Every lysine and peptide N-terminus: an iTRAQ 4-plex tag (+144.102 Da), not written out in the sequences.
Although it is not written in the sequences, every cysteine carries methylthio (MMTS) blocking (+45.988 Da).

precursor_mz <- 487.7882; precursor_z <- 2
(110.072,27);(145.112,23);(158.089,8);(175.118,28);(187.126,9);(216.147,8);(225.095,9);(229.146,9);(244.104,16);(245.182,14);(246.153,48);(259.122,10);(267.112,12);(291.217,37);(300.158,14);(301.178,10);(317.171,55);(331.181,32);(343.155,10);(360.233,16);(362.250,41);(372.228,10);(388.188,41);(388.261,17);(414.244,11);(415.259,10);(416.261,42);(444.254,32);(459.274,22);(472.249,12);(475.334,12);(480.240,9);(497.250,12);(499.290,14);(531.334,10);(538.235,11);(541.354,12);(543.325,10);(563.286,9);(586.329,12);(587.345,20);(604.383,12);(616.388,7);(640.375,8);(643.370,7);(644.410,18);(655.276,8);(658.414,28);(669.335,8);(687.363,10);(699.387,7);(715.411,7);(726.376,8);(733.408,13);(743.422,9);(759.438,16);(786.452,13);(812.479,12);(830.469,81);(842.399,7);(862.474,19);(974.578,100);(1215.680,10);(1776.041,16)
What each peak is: y_1 at 175.118, b_1 at 216.147, y_2 at 246.153, a_3 at 416.261, b_3 at 444.254, y_5 at 531.334, b_5-H2O at 640.375, y_6 at 644.410, y_7 at 759.438, parent at 974.578
Putative peptide: ADIITAAR 99%
Mods: only the fixed ones
Precursor mass error: -6.1 ppm
Share of listed intensity explained: 26%
Backbone bonds with an ion: 5 of 7
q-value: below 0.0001
Precursor neutral mass: 973.562 Da
Order taken from the database: I4-A6

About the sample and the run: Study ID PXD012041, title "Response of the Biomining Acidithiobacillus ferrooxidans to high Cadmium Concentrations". Biological source: Acidithiobacillus ferrooxidans ATCC 53993. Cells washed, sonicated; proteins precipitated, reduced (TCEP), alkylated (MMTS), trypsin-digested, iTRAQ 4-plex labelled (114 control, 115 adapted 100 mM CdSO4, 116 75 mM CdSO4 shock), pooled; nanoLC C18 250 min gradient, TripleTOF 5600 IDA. Experimental condition: strain: ATCC 53993; material: cells; itraq mix: control (114), adapted to 100 mM CdSO4 (115), 60 min shock in 75 mM CdSO4 (116). The protein sample was treated with trypsin for digestion. Instrument for these spectra: TripleTOF 5600.